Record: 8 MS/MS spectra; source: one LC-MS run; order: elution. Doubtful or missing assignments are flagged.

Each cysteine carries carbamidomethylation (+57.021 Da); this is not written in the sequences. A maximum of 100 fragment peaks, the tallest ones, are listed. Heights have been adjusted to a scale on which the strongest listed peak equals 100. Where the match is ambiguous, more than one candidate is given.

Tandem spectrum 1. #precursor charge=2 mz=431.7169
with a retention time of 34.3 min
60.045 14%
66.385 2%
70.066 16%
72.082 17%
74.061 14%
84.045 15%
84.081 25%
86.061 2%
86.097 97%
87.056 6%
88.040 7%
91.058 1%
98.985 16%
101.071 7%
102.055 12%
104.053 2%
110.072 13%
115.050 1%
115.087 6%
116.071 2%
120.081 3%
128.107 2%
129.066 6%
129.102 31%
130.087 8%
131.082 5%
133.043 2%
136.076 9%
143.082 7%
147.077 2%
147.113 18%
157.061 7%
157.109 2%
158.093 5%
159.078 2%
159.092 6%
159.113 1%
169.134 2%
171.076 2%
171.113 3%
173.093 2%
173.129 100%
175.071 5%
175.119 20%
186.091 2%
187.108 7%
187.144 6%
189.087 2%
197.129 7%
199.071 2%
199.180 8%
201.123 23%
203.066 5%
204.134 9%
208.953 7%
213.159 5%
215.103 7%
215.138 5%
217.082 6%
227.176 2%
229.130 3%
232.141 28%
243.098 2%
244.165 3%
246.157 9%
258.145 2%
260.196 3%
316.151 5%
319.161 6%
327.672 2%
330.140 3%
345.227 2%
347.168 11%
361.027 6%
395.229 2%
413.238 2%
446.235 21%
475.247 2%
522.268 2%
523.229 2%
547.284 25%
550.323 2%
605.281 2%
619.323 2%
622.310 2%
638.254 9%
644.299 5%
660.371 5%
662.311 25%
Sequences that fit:
- SLDTVN(deam)GR (99%)
Peak assignments:
y1	175.119
y2	232.141
y3	347.168
y4	446.235
y5	547.284
y6	662.311
b2	201.123
b3	316.151
y1-H2O	157.109
y1-NH3	158.093
y3-NH3	330.140
y6-H2O	644.299
a1	60.045
a2	173.129
int. VN(deam)-CO	187.108
int. DT-CO	189.087
int. DT-H2O	199.071
int. VN(deam)	215.103
int. DT	217.082
immonium V	72.082
immonium T	74.061
immonium L/I	86.097
immonium D	88.040

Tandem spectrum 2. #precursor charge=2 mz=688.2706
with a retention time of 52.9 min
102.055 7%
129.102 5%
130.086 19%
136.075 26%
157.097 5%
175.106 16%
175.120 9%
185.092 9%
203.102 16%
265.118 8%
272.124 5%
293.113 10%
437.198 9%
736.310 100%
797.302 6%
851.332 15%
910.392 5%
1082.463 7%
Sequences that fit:
- TTSSM(ox)DPSDMMR with an M+1 precursor (90%)
Peak assignments:
y1	175.120
y3	437.198
y6	736.310
y7	851.332
b2	203.102
b2-H2O	185.092
b3-H2O	272.124
a2	175.106

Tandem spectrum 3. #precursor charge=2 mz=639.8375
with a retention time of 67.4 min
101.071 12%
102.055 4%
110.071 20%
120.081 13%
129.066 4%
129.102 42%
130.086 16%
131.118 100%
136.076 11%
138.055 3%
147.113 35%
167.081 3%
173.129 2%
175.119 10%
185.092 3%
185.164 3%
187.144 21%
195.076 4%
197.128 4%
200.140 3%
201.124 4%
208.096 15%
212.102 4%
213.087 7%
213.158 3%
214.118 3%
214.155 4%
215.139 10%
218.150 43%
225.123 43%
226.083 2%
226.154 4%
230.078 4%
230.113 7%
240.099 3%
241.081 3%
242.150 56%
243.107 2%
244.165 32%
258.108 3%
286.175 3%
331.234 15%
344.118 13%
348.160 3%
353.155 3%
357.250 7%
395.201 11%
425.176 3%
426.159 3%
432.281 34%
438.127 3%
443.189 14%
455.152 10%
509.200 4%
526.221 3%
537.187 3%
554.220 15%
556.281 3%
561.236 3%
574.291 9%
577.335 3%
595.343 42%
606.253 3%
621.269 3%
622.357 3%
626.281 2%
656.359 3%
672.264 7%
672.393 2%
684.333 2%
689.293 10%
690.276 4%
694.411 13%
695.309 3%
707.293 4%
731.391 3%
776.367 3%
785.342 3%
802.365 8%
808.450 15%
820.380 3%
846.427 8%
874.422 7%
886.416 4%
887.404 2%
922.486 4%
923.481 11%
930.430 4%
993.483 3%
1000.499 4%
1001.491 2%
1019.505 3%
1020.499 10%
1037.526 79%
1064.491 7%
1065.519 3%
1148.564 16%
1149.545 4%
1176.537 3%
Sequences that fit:
- LQNN(deam)NVYTIAK (90%)
- LQN(deam)NNVYTIAK (5%)
The doubt is over which residue is modified.
Peak assignments (first sequence):
y1	147.113
y2	218.150
y3	331.234
y4	432.281
y5	595.343
y6	694.411
y7	808.450
y8	923.481
y9	1037.526
b2	242.150
b6	684.333
y1-H2O	129.102
y1-NH3	130.086
y2-H2O	200.140
y2-NH3	201.124
y5-H2O	577.335
y9-H2O	1019.505
y9-NH3	1020.499
y10-NH3	1148.564
y10-H2O(2+)	574.291
b2-NH3	225.123
b8-H2O	930.430
a2	214.155
int. TI-CO	187.144
int. TI-H2O	197.128
int. NV	214.118
int. TI	215.139
int. NN(deam)	230.078
int. QN	243.107
int. TIA	286.175
int. NN(deam)N	344.118
int. NN(deam)NV	443.189
immonium Q	101.071
immonium Y	136.076

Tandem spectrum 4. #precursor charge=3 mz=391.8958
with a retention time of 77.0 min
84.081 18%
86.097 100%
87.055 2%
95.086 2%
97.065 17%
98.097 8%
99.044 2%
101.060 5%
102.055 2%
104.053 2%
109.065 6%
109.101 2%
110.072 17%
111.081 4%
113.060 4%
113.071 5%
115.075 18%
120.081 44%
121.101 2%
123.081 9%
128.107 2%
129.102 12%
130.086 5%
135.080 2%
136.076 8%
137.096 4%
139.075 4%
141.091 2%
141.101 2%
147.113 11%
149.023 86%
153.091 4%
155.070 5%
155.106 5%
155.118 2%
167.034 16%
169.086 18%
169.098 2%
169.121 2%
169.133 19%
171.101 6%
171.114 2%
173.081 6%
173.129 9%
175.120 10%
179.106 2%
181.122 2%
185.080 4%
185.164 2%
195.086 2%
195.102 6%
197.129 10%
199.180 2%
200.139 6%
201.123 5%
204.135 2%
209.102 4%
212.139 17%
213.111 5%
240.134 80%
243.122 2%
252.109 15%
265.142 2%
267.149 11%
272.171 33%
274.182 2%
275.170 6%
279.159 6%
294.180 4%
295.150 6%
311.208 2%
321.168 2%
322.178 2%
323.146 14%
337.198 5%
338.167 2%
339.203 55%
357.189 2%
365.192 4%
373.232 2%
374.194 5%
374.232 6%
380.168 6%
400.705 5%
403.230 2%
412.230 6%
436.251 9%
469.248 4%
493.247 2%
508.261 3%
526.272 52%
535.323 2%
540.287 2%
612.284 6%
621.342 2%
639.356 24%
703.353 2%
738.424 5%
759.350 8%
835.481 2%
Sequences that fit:
- (+26)-VNVPVIGGHAGK (85%)
Peak assignments:
y1	147.113
y2	204.135
y3	275.170
y4	412.230
y5	469.248
y6	526.272
y7	639.356
y8	738.424
y9	835.481
b2	240.134
b3	339.203
b4	436.251
b5	535.323
y1-H2O	129.102
y1-NH3	130.086
b3-NH3	322.178
a1	98.097
a2	212.139
a3	311.208
int. VP-CO	169.133
int. IG	171.114
int. GH	195.086
int. VP	197.129
int. HA	209.102
int. GGH	252.109
int. GGHA	323.146
int. IGGH	365.192
immonium K-NH3	84.081
immonium L/I	86.097
immonium N	87.055
immonium H	110.072

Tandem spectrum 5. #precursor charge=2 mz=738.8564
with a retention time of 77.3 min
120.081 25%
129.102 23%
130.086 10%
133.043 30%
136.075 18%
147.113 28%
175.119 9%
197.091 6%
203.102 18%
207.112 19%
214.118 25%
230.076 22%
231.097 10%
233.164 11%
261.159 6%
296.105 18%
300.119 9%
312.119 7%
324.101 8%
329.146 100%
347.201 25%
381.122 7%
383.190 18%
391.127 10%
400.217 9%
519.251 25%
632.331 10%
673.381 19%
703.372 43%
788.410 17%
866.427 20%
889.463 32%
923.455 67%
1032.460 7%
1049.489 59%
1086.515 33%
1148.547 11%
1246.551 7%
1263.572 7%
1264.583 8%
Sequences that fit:
- VNDVCTN(deam)GQDLIK (98%)
Peak assignments:
y1	147.113
y6	673.381
y7	788.410
y8	889.463
y9	1049.489
y10	1148.547
y11	1263.572
b2	214.118
b3	329.146
y1-H2O	129.102
y1-NH3	130.086
y9-NH3	1032.460
y11-NH3	1246.551
b2-NH3	197.091
b3-NH3	312.119
int. ND	230.076
immonium C(cam)	133.043
y11+i	1264.583

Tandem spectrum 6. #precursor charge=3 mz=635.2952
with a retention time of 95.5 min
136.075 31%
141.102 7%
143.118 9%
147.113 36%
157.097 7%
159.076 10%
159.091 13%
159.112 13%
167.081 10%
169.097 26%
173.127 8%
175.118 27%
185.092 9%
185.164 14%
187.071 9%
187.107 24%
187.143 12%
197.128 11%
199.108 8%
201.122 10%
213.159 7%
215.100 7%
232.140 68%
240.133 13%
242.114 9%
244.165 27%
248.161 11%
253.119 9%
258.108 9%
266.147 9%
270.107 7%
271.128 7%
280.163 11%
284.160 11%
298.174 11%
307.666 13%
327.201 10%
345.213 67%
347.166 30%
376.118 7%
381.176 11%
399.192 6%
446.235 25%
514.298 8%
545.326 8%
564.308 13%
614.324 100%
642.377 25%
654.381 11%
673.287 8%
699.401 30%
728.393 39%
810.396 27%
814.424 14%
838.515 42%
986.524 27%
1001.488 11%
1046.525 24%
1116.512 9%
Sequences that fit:
- GEAIETDDTMGGIPAVN(deam)GR (90%)
Peak assignments:
y1	175.118
y2	232.140
y3	347.166
y4	446.235
y6	614.324
y6(2+)	307.666
b2	187.071
b3	258.108
a2	159.076
Apparently also in the isolation window: VDPSLMEDSDDGPSLPTK, 3+, precursor 634.96. Ions: y1 147.113, b2 215.100, y2 248.161, y3 345.213, y5 545.326, y6 642.377, y7 699.401, y8 814.424

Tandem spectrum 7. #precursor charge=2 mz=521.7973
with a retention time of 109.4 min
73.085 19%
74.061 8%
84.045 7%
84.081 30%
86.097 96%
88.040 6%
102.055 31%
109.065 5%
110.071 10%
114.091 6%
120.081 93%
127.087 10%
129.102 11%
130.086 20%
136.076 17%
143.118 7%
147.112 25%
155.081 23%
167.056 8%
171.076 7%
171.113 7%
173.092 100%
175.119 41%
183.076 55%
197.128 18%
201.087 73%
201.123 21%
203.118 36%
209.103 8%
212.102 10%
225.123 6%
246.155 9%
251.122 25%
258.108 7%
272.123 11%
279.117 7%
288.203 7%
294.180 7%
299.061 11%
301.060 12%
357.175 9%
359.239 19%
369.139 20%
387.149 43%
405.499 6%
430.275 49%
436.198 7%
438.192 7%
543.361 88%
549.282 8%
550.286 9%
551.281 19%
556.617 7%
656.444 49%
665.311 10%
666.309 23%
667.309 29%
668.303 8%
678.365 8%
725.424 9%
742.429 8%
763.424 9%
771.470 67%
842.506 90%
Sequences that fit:
- (ac)-SAADIIALAR (85%)
Peak assignments:
y1	175.119
y2	246.155
y3	359.239
y4	430.275
y5	543.361
y6	656.444
y7	771.470
y8	842.506
b2	201.087
b3	272.123
b4	387.149
b2-H2O	183.076
b4-H2O	369.139
a1	102.055
a2	173.092
int. AAD	258.108
immonium L/I	86.097
immonium D	88.040

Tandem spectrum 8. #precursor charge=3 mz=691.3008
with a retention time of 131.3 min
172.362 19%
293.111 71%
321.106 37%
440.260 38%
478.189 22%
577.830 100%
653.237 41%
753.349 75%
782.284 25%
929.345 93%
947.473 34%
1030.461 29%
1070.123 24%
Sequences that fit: none found

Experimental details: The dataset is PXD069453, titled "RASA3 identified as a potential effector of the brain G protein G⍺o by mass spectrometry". Organism: Mus musculus. Sample conditions: material: whole brain lysate immunoprecipitate; treatment: control IgG IP; extract: gel plug in-gel tryptic digest. The peptides result from digestion with trypsin. Tandem mass spectra were obtained on Q Exactive Plus.